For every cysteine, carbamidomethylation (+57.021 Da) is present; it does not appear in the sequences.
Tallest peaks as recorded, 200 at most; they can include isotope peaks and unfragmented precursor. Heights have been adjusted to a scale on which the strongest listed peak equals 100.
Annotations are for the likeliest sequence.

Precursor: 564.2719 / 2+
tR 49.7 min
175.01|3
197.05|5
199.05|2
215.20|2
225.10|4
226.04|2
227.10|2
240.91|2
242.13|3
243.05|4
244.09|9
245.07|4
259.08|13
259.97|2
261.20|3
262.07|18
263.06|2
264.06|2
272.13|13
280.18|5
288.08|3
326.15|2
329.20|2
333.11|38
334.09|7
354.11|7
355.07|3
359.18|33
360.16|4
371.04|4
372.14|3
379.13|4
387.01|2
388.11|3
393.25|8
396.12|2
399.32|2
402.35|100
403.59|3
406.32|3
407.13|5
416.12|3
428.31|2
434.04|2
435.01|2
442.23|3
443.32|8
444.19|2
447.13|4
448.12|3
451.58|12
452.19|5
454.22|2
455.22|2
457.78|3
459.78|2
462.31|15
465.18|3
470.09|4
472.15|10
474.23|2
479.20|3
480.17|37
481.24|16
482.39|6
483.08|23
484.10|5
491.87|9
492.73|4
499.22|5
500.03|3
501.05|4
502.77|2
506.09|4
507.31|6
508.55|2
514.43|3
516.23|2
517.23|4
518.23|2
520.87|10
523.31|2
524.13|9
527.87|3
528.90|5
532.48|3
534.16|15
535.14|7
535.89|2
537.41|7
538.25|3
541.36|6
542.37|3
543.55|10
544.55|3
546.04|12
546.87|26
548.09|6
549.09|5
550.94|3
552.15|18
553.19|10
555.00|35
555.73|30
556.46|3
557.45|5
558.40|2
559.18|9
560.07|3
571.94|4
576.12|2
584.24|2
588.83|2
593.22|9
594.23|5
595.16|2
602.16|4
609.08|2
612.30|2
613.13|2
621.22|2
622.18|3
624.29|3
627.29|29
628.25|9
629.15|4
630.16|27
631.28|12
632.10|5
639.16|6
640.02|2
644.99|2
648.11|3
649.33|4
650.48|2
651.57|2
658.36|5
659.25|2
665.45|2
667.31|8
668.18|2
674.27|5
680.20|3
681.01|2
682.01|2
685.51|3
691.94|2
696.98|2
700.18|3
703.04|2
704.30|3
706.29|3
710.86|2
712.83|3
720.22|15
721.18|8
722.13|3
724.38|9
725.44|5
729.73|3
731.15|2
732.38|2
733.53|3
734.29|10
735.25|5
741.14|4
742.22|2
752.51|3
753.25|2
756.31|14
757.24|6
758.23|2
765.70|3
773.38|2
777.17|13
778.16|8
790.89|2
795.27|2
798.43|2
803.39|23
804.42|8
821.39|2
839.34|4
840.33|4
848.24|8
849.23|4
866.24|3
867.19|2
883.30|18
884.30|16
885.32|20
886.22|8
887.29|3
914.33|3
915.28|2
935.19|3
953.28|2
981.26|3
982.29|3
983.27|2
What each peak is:
m/z 175.01: y(1)
m/z 262.07: y(2)
m/z 333.11: y(3)
m/z 480.17: y(4)
m/z 627.29: y(5)
m/z 756.31: y(6)
m/z 885.32: y(7)
m/z 443.32: y(7)++
m/z 243.05: b(2)
m/z 795.27: b(6)
m/z 244.09: y(2)-H2O
m/z 225.10: b(2)-H2O
m/z 354.11: b(3)-H2O
m/z 483.08: b(4)-H2O
m/z 630.16: b(5)-H2O
m/z 555.00: precursor-H2O++
m/z 481.24: y(4) isotope
m/z 484.10: b(4)-H2O isotope
m/z 628.25: y(5) isotope
m/z 631.28: b(5)-H2O isotope
m/z 757.24: y(6) isotope
m/z 886.22: y(7) isotope
Possible sequences:
#1 EIEEFFASR (confidence 99%)
Molecular formula: C51H74N12O17; Theoretical neutral mass: 1126.5295 Da; Intensity explained: 26%; Backbone bonds with an ion: 7 of 8; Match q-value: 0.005; Measured neutral mass: 1126.529 Da; Order not shown by the fragments: E1-I2

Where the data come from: Protease used: trypsin. Which fragmentation method? CID. Fragments were measured at unit resolution, so match them within 0.5 m/z.